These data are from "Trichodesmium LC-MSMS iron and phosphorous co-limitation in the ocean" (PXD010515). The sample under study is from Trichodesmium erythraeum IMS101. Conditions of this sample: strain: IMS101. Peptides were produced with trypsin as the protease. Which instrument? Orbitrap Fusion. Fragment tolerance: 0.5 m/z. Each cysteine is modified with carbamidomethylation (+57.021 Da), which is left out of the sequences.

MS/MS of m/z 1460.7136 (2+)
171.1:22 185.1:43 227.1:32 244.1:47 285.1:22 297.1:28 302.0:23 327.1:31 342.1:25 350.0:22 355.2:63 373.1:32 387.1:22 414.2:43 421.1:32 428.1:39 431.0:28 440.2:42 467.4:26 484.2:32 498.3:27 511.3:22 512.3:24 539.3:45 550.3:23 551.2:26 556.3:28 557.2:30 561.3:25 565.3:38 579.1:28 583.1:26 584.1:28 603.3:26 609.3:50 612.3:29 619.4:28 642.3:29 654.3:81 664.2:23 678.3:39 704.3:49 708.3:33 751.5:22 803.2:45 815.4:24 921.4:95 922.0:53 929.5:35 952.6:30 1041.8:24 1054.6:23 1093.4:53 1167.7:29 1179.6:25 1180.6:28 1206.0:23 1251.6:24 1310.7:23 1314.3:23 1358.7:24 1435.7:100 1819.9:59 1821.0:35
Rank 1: WDYAAGMFNEAVTVNAPEQLADIAVPK [0.90]
Mods: none | Mass error: +0.5 ppm | Explained intensity: 17% | Residues whose order the peaks leave open: W1-D2, Y3-G6, M7-N15, P17-A21, D22-I23, A24-V25, P26-K27
Explained peaks: y2 = 244.1, b2 = 302.0, y4 = 414.2, a5 = 579.1, y6 = 642.3, b6 = 664.2, y20-18(2+) = 1054.6, y11 = 1180.6, y12 = 1251.6, y26-18(2+) = 1358.7, b17-18 = 1819.9, b17-18 isotope = 1821.0